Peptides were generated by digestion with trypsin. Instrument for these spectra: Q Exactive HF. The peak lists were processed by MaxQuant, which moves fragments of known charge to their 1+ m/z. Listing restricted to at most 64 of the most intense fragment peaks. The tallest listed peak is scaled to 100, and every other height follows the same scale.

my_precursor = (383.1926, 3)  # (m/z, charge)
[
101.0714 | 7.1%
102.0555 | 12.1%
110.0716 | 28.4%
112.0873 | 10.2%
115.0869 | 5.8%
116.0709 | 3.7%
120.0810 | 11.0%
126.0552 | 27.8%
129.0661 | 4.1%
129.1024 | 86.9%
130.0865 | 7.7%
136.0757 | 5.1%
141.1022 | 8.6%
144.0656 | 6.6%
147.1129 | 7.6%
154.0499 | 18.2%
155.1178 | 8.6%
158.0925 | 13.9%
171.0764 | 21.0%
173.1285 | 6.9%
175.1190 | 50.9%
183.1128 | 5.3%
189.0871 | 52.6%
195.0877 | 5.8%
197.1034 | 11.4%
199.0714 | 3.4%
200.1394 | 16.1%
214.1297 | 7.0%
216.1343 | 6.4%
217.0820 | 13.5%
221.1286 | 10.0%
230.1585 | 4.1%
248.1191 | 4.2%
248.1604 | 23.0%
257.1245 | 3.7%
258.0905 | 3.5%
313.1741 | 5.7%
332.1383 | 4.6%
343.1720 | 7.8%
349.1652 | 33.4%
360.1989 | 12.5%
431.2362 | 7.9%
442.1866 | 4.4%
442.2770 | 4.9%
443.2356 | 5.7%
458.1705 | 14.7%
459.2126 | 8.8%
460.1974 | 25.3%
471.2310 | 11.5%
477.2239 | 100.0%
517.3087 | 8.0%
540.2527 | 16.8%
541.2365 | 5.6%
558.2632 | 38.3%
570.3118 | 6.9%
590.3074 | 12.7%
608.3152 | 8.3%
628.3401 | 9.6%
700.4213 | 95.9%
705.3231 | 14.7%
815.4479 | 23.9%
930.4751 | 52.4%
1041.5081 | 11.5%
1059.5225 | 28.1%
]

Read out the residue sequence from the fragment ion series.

The precursor at m/z 383.1926, charge 3+, has a neutral mass of 1146.556 Da.

The y-ion series, read from the C-terminus, with a start of 19.018 (water plus a proton):
y1 175.1190: +156.1012 = R
y? 349.1652: +174.0462 = maybe S + S
y? 477.2239: +128.0587 = Q
y? 590.3074: +113.0835 = L/I
Spacing between the final y ion and MH+: 557.26 = an unassigned stretch

b series, N-terminal residue first, counted from a proton (1.007):
b2 214.1297: +213.1224 = a gap that may be G + R, or N + V (this step gives no order)
b3 343.1720: +129.0423 = E
b4 471.2310: +128.0590 = Q
b5 558.2632: +87.0322 = S

Sequence with mass gaps: [213.1224 Da]EQSLQ[174.0462 Da]R. I and L are not distinguished.

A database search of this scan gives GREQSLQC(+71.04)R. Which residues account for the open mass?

GR accounts for the 213.1224 gap (calc. 213.123).
C(+71.04) accounts for the 174.0462 gap (calc. 174.046).
Peptide mass: 1146.556 Da (calculated).

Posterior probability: 90%
Peaks accounted for: 101.0714 [immonium Q]; 102.0555 [immonium E]; 112.0873 [immonium R-NH3]; 158.0925 [y1-NH3]; 175.1190 [y1]; 197.1034 [b2-NH3]; 214.1297 [b2]; 332.1383 [y2-NH3]; 343.1720 [b3]; 349.1652 [y2]; 443.2356 [a4]; 459.2126 [y7-NH3++]; 460.1974 [y3-NH3]; 471.2310 [b4]; 477.2239 [y3]; 540.2527 [b5-H2O]; 541.2365 [b5-NH3]; 558.2632 [b5]; 590.3074 [y4]